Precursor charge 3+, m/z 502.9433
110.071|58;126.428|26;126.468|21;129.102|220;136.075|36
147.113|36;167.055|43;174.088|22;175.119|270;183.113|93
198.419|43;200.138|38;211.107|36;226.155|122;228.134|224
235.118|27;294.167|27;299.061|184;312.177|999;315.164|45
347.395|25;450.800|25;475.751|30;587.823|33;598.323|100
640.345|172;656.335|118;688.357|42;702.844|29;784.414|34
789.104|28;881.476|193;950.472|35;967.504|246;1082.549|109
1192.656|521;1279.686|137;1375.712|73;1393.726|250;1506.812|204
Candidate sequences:
* INSPKPSSIRDHR - 99%
Theoretical neutral mass: 1505.8063 Da
Precursor mass error: +1.2 ppm
Intensity explained: 75%
Bonds covered: 6 of 12
Species: Sordaria macrospora
Fragment annotation:
175.119 y1
312.177 y2
967.504 y8
1192.656 y10
1279.686 y11
640.345 y11^2
1393.726 y12
228.134 b2
315.164 b3
598.323 b11^2
294.167 y2-H2O
950.472 y8-NH3
587.823 y10-H2O^2
1375.712 y12-H2O
688.357 y12-H2O^2
211.107 b2-NH3
200.138 a2
1506.812 prec
226.155 internal PK
656.335 internal PSSIRD
110.071 H immonium

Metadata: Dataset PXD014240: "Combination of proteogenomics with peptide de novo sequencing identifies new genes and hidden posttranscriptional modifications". Derived from Sordaria macrospora. Experimental condition: strain: R19027 (wild type); genotype: wild type; genome: PRJNA391581; material: mycelium; time: 7 days; medium: BMM liquid medium; method: trypsin digestion, pH 8. The proteins were cleaved with trypsin.